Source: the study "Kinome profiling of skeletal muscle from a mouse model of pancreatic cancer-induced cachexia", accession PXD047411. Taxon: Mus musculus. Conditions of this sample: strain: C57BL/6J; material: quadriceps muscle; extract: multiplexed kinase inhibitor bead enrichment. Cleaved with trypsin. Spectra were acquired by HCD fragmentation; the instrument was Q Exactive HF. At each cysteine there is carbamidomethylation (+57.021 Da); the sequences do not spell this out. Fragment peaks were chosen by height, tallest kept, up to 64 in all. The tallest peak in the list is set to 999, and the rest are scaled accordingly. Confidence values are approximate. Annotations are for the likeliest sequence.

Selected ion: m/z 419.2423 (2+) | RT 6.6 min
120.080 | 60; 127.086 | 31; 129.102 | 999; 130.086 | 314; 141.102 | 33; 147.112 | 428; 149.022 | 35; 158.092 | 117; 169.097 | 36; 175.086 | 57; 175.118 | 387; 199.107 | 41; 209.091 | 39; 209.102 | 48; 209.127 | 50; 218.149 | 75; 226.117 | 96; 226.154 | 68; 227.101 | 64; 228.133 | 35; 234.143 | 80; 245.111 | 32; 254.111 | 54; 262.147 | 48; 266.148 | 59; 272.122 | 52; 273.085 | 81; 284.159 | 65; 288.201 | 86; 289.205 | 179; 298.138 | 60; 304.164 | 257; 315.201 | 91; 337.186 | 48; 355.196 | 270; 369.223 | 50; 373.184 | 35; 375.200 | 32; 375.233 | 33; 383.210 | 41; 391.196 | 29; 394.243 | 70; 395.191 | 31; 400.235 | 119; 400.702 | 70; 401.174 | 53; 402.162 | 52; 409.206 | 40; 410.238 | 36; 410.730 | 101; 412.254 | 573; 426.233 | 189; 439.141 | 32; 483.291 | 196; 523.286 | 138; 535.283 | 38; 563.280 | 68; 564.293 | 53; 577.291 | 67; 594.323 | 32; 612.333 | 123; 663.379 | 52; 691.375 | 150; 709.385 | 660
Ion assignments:
147.112  y1
218.149  y2
315.201  y3
412.254  y4
483.291  y5
612.333  y6
709.385  y7
226.154  b2
355.196  b3
426.233  b4
523.286  b5
262.147  b5 2+
691.375  b7
129.102  y1-H2O
130.086  y1-NH3
394.243  y4-H2O
594.323  y6-H2O
209.127  b2-NH3
337.186  b3-H2O
409.206  b4-NH3
663.379  a7
410.238  parent-H2O 2+
410.730  parent-NH3 2+
141.102  int. AP-CO
169.097  int. AP
199.107  int. PE-CO
209.091  int. PE-H2O
227.101  int. PE
266.148  int. APP
298.138  int. PEA
395.191  int. PEAP
563.280  int. PEAPPA
Peptide call: KPEAPPAK
Match confidence: 0.99
Modified residues: none | Chemical formula: C38H64N10O11 | Error: -6.6 ppm | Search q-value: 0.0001 | Protein: Titin (Ttn, A2ASS6)